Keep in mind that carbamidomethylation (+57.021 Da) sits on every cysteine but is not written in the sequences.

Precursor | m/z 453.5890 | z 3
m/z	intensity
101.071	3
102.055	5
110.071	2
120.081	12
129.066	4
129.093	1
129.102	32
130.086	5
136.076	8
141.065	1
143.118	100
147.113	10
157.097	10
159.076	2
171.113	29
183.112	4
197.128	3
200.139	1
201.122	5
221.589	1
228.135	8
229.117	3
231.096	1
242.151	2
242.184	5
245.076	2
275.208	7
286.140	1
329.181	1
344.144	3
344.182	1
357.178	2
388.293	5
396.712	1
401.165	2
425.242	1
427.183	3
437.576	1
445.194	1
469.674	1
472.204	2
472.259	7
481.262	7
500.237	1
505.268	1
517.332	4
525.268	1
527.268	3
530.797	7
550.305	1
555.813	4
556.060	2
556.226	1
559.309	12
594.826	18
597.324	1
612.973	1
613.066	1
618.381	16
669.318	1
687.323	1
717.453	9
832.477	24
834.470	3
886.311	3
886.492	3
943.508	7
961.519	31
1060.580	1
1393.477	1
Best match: GLAGVEN(+0.98)VTELKK 99%
Modified residues: deamidation on N7; Chemical formula: C59H103N15O21; Calculated mass: 1357.7453 Da; Explained intensity: 85%; Bonds covered: 11 of 12; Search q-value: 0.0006; Measured neutral mass: 1357.745 Da; Residues whose order the peaks leave open: G1-L2
Fragment matches: 101.071 -> internal AG-CO, 102.055 -> E immonium, 129.066 -> internal AG, 129.102 -> y1-H2O, 130.086 -> y1-NH3, 143.118 -> a2, 147.113 -> y1, 157.097 -> internal GV, 171.113 -> b2, 183.112 -> internal VT-H2O, 201.122 -> internal VT, 228.135 -> internal AGV, 229.117 -> internal VE, 231.096 -> internal TE, 242.151 -> b3, 242.184 -> internal LK, 245.076 -> internal EN(+0.98), 275.208 -> y2, 286.140 -> internal GVE, 344.144 -> internal VEN(+0.98), 344.182 -> internal TEL, 357.178 -> internal AGVE, 388.293 -> y3, 401.165 -> internal GVEN(+0.98), 445.194 -> internal EN(+0.98)VT, 472.259 -> y8-H2O^2, 481.262 -> y8^2, 517.332 -> y4, 530.797 -> y9^2, 550.305 -> y10-H2O^2, 559.309 -> y10^2, 594.826 -> y11^2, 618.381 -> y5, 717.453 -> y6, 832.477 -> y7, 943.508 -> y8-H2O, 961.519 -> y8, 1060.580 -> y9

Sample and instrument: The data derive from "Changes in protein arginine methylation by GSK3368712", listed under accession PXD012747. The sample material stems from Homo sapiens. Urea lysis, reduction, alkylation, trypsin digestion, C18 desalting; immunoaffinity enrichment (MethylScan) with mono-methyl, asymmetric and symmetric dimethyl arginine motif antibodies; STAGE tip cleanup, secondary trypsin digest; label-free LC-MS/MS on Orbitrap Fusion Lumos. Digestion enzyme: trypsin. These are HCD spectra.